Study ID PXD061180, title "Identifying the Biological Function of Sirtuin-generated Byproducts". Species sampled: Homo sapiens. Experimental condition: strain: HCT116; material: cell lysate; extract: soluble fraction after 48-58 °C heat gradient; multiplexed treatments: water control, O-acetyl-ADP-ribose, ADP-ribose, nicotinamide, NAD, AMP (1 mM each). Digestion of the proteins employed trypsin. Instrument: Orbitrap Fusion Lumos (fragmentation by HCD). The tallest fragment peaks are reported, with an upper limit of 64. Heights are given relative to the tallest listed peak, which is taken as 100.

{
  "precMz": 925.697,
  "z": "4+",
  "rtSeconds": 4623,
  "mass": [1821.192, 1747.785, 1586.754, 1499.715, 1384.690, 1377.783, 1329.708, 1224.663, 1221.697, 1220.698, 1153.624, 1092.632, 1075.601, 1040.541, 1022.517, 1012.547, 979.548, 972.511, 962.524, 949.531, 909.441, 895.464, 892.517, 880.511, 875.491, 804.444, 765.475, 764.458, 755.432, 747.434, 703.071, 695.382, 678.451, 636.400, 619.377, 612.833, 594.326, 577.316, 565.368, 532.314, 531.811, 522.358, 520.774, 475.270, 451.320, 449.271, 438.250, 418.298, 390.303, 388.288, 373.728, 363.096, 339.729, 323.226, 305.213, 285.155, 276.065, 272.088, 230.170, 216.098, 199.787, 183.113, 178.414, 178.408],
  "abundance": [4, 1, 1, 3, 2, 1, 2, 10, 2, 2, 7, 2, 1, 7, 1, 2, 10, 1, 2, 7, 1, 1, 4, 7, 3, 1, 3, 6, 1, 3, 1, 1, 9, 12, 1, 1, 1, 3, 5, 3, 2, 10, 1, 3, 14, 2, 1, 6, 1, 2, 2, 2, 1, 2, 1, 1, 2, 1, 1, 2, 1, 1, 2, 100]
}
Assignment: (+304.21)-IFLSDC(+57.02)LAC(+57.02)DSC(+57.02)M(+15.99)TAEEGVQLSQQNAK(+304.21) - 0.99
Explained intensity: 48% | Backbone bonds with an ion: 18 of 26 | Protein's organism: Homo sapiens
Peak assignments:
ion	m/z
internal SQ	216.098
internal DC(+57.02)	276.065
internal GVQ	285.155
intact tag	305.213
internal SDC(+57.02)	363.096
a1+	390.303
b1+	418.298
y5-NH3++	438.250
y1+	451.320
y2+	522.358
b2+	565.368
y3-NH3+	619.377
y3+	636.400
b3+	678.451
y4-NH3+	747.434
y4+	764.458
y5-NH3+	875.491
b5+	880.511
y5+	892.517
y14-NH3++	895.464
y6-NH3+	962.524
y6+	979.548
a6+	1012.547
b6+	1040.541
y7-NH3+	1075.601
y7+	1092.632
b7+	1153.624
y8+	1220.698
y8+ 13C	1221.697
b8+	1224.663
b9+	1384.690
b10+	1499.715
b11+	1586.754